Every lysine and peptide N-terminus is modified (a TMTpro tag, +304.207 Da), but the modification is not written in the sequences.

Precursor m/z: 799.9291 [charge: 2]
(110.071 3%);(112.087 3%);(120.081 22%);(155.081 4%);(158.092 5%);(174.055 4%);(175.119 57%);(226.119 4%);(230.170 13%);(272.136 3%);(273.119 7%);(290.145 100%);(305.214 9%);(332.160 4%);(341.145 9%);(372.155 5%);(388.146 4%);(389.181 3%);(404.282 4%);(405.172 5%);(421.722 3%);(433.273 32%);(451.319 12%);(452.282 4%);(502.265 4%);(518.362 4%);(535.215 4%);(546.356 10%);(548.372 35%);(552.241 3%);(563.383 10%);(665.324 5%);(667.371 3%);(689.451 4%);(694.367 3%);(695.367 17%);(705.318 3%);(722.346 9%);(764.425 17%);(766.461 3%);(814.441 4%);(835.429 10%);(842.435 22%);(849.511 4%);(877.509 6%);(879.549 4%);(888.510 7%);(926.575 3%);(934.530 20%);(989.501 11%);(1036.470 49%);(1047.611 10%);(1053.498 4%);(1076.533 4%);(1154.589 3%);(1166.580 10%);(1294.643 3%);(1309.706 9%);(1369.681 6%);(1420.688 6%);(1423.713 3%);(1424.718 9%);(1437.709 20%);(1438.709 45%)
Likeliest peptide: QIW[+31.9898]LGLFDDR
Confidence: probable
Modified residues: dioxidation on W3; Chemical formula: C67[13C]7H112N16[15N]2O21; Theoretical neutral mass: 1597.8425 Da; Error: +0.7 ppm; Explained intensity: 60%; Cleavages seen: 9 of 9; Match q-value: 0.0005; Precursor neutral mass: 1597.844 Da; Order not shown by the fragments: none
Ions assigned: {"imm R-NH3": 112.09, "imm F": 120.08, "y1-NH3": 158.09, "y1": 175.12, "y2-H2O": 272.14, "y2-NH3": 273.12, "y2": 290.15, "tag ion": 305.21, "IW[+31.9898] internal": 332.16, "y3-NH3": 388.15, "W[+31.9898]LG internal": 389.18, "y3": 405.17, "b1": 433.27, "IW[+31.9898]LG internal": 502.27, "a2": 518.36, "y4-NH3": 535.22, "b2": 546.36, "y4": 552.24, "y5": 665.32, "y6-NH3": 705.32, "y6": 722.35, "b3": 764.43, "y7": 835.43, "a4": 849.51, "b4": 877.51, "b5": 934.53, "y8-NH3": 1036.47, "b6": 1047.61, "y8": 1053.50, "y9": 1166.58, "b8": 1309.71}

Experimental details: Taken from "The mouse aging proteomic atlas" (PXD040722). The material is from Mus musculus. Conditions of this sample: strain: C57BL/6J; genotype: wild type; mixed in run: ages 6, 15, 24 and 30 months. The peptides come from proteins digested with trypsin. The peptides were measured on Orbitrap Fusion Lumos.